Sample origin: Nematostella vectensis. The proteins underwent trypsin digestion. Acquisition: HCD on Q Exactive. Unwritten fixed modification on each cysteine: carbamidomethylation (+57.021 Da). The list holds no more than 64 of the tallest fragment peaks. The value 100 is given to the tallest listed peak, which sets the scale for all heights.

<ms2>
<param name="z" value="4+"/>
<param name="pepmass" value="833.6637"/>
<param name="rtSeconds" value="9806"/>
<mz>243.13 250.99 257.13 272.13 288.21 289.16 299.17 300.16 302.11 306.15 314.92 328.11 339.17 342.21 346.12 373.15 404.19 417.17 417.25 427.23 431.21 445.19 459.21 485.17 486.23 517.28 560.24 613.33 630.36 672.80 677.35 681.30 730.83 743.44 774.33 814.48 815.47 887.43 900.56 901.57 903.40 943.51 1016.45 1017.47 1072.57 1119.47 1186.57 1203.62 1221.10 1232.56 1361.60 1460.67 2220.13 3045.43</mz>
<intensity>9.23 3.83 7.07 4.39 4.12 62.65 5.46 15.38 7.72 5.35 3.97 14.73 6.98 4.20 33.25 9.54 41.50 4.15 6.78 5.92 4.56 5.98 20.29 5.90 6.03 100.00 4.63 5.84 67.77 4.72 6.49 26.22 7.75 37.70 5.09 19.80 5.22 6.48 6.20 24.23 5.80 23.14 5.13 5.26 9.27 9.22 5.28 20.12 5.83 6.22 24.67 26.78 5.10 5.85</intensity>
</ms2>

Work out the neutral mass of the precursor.
3330.626 Da, the result of (m/z minus 1.00728) times 4.

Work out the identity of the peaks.
* 289.16 = y2
* 404.19 = y3
* 517.28 = y4
* 630.36 = y5
* 743.44 = y6
* 814.48 = y7
* 943.51 = y8
* 1072.57 = y9
* 1203.62 = y10
* 346.12 = b3
* 459.21 = b4
* 1119.47 = b10
* 560.24 = b10++
* 1232.56 = b11
* 1361.60 = b12
* 681.30 = b12++
* 1460.67 = b13
* 730.83 = b13++
* 272.13 = y2-NH3
* 613.33 = y5-NH3
* 1186.57 = y10-NH3
* 328.11 = b3-H2O
* 431.21 = a4
* 243.13 = int. EI
* 257.13 = int. GAQ
* 299.17 = int. GLGA
* 300.16 = int. IAD
* 342.21 = int. LEV

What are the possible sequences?
1. DTEIADCKADLEVIEGLGAQMEEALILDNR - firm

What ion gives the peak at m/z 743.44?
m/z 743.44 = y6; the last 6 residues (LILDNR), charge 1+.